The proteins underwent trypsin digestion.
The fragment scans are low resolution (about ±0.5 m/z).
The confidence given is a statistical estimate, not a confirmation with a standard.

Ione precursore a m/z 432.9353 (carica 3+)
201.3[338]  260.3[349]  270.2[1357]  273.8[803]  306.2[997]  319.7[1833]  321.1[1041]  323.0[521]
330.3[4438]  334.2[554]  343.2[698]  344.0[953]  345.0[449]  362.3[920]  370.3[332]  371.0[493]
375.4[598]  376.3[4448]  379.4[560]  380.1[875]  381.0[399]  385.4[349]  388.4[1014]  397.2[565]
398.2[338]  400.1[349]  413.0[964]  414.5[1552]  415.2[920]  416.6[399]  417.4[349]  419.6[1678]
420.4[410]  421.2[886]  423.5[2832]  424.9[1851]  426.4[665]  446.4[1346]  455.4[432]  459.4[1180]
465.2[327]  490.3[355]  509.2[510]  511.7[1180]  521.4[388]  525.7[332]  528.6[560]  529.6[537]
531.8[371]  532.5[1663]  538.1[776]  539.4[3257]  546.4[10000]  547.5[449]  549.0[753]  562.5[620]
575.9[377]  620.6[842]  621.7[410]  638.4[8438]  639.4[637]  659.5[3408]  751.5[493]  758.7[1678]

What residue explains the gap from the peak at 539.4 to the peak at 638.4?
It works out to 99.0, which fits valine (V) (residue mass 99.1).

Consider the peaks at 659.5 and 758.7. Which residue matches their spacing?
Measured gap 99.2 versus residue mass 99.1: a match to valine (V).

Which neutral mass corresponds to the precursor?
It comes to 1295.784 Da, via (m/z − 1.00728) × 3.

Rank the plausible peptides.
1) LSLPQVISAIQK | 99%

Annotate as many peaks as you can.
388.4	y3
459.4	y4
546.4	y5
273.8	y5(2+)
659.5	y6
330.3	y6(2+)
758.7	y7
380.1	y7(2+)
549.0	y10(2+)
201.3	b2
539.4	b5
638.4	b6
319.7	b6(2+)
751.5	b7
376.3	b7(2+)
455.4	b9(2+)
575.9	b11(2+)
370.3	y3-H2O
446.4	b9-H2O(2+)
547.5	y5 13C
639.4	b6 13C

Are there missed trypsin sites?
The peptide contains none.

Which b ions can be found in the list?
b2, b5, b6, b7, b9 and b11.

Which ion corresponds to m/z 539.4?
For m/z 539.4, the assignment is b5: the first 5 residues (LSLPQ), charge 1+.